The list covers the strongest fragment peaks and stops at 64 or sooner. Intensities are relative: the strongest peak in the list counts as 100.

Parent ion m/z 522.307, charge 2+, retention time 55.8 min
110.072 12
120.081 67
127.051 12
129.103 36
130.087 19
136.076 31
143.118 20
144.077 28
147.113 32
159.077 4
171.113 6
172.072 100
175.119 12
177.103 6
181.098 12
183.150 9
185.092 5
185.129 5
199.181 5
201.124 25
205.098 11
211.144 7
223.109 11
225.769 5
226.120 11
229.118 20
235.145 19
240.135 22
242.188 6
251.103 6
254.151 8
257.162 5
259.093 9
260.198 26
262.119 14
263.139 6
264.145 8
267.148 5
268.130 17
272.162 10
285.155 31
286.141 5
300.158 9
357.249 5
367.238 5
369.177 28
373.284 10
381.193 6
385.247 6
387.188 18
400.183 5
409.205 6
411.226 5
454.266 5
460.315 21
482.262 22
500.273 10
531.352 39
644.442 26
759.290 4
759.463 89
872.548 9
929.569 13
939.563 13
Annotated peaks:
147.11	y1+
260.20	y2+
373.28	y3+
460.32	y4+
531.35	y5+
644.44	y6+
759.46	y7+
872.55	y8+
929.57	y9+
172.07	b2+
285.16	b3+
400.18	b4+
129.10	y1-H2O+
130.09	y1-NH3+
242.19	y2-H2O+
267.15	b3-H2O+
268.13	b3-NH3+
144.08	a2+
257.16	a3+
143.12	int(GI-CO)
159.08	int(AS)
171.11	int(GI)
185.13	int(IA)
201.12	int(SL)
229.12	int(ID)
254.15	int(IAS-H2O)
272.16	int(IAS)
286.14	int(GID)
300.16	int(DIA)
385.25	int(IASL)
387.19	int(DIAS)
Potential peptides: {"NGIDIASLLK": 0.50, "NGLDIASLLK": 0.50}
Mass alone cannot separate the I and L versions.

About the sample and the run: Digestion enzyme: trypsin. Fragmentation type: HCD.